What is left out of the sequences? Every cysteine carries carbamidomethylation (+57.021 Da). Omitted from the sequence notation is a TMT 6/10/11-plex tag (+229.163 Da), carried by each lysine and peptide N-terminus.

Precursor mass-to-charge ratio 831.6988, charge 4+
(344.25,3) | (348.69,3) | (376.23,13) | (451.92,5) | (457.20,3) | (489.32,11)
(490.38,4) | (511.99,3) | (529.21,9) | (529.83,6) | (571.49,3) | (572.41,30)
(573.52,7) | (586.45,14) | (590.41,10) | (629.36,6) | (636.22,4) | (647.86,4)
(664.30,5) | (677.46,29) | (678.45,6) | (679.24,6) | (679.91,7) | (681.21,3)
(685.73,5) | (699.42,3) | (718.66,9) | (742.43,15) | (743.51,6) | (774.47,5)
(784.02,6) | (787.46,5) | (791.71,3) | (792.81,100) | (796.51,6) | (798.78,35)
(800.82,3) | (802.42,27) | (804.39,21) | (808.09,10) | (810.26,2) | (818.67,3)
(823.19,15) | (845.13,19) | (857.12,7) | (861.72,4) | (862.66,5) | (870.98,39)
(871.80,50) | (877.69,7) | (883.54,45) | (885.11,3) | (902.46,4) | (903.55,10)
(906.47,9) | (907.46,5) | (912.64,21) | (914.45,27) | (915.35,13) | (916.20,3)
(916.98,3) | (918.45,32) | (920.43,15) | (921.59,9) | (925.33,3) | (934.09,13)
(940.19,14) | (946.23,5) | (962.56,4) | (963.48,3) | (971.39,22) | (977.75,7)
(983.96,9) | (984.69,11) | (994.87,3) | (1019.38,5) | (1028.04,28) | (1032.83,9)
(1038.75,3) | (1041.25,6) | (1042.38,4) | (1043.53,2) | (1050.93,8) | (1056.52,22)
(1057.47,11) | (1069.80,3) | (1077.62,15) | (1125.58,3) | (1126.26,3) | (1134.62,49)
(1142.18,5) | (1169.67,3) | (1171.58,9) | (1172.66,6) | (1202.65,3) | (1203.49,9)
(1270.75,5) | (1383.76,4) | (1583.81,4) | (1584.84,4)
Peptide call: NIDGIGDQEVIKPENGEHQDSTLK [99%]
Modified residues: only the fixed ones | Monoisotopic mass: 3322.7613 Da | Matched intensity: 56% | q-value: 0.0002 | Taxon: Homo sapiens | Precursor neutral mass: 3322.766 Da | Order not shown by the fragments: G6-D7, Q8-E9, P13-E14, E17-H18
Fragment assignments: 792.81 is y_12(2+), 883.54 is b_20(3+), 870.98 is b_12(2+), 918.45 is y_21(3+), 572.41 is b_3 or y_3-H2O, 677.46 is y_4, 1028.04 is y_14(2+), 802.42 is b_18(3+), 914.45 is b_7, 971.39 is y_13(2+), 804.39 is y_17(3+), 845.13 is b_19(3+), 920.43 is y_6, 742.43 is b_5, 586.45 is b_9(2+), 376.23 is y_1, 915.35 is b_7 M+1, 489.32 is y_2, 590.41 is y_3, 903.55 is y_6-NH3, 718.66 is y_15(3+), 983.96 is b_14(2+), 921.59 is y_6 M+1, 1171.58 is b_9, 678.45 is y_4 M+1, 1172.66 is b_9 M+1, 1041.25 is b_15(2+), 743.51 is b_5 M+1, 629.36 is b_4, 774.47 is y_5-H2O, 1270.75 is b_10, 1584.84 is y_12 M+1, 490.38 is y_2 M+1, 1383.76 is b_11, 1583.81 is y_12, 344.25 is b_1, 1202.65 is b_18(2+), 457.20 is b_2, 1069.80 is b_16(2+)

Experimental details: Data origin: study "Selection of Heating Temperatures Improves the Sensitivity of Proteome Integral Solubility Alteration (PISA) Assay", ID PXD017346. The sample was obtained from Homo sapiens. The study evaluates how the choice of heating temperatures affects the sensitivity of the proteome integral solubility alteration (PISA) thermal shift assay. Human cell line lysate was treated with a ligand (here 10 mM NAD) or control, heated at selected temperatures (52 and 54 °C), and the soluble fractions were compared by TMT-based quantitative proteomics. The sample: material: cell line lysate. The protein sample was treated with trypsin for digestion. Acquisition details: instrument Orbitrap Fusion, fragmentation CID. Fragment tolerance: 0.5 m/z.